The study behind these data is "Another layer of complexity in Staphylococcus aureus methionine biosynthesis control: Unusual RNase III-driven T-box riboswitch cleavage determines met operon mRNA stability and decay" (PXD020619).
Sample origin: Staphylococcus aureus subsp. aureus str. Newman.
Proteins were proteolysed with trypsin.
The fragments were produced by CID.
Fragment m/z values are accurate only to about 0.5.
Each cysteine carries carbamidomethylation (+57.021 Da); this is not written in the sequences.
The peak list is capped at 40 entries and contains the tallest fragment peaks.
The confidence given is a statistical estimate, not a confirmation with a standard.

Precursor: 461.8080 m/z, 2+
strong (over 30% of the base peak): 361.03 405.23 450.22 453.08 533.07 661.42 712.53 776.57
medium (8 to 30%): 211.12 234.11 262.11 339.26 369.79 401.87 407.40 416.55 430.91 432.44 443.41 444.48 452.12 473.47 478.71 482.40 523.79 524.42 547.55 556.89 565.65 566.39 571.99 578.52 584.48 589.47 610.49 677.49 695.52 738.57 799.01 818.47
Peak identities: no assignments
Sequences that fit: no peptide assigned
Neutral mass: 921.601 Da